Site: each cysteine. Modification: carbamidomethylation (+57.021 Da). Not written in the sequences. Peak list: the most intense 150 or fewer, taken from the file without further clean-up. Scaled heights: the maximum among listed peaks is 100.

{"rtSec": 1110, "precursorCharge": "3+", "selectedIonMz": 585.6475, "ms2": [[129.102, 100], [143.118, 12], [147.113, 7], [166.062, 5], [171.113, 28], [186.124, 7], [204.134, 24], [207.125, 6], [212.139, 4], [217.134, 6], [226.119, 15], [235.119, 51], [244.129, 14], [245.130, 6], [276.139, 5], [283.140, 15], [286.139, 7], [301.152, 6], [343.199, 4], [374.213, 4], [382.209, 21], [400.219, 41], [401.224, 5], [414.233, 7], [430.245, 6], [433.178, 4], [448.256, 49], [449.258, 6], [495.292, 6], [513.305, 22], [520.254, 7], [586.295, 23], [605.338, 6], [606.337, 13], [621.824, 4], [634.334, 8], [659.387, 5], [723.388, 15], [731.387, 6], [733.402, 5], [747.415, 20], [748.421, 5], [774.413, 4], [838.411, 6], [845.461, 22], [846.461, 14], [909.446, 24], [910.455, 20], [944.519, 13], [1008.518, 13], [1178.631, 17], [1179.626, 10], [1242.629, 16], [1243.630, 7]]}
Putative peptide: IGDKVPHVADM(+15.99)KPFGK
Assignment confidence: 99%
Modified residues: oxidation on M11
Formula: C79H127N21O22S
Mass error: +1.2 ppm
Bond coverage: 11 of 15
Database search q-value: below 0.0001
Source protein: Dihydroxy-acid dehydratase (ilvD, A0ACD4B1S8)
Location: 313-328
Measured neutral mass: 1753.921 Da
Annotated peaks: 129.102 y1-18, 143.118 a2, 147.113 y1, 171.113 b2, 186.124 y2-18, 204.134 y2, 286.139 b3, 301.152 int. GDK, 343.199 int. DKV, 374.213 b7(2+), 400.219 int. GDKV, 401.224 int. GDKV+i, 414.233 b4, 430.245 y4-18, 433.178 int. VADM(+15.99), 448.256 y4, 449.258 y4+i, 495.292 b5-18, 513.305 b5, 520.254 int. PHVAD, 621.824 y11(2+), 659.387 y6-64, 723.388 y6, 747.415 b7, 748.421 b7+i, 774.413 y7-64, 838.411 y7, 909.446 y8, 910.455 y8+i, 944.519 y9-64, 1008.518 y9, 1178.631 y11-64, 1179.626 y11-64+i, 1242.629 y11, 1243.630 y11+i

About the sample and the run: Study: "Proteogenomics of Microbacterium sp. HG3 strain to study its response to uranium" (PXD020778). Sample from Microbacterium sp. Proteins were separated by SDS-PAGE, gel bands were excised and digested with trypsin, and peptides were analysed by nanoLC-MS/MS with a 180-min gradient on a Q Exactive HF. The sample: strain: HG3. The protein sample was treated with trypsin for digestion. Instrument for these spectra: Q Exactive HF.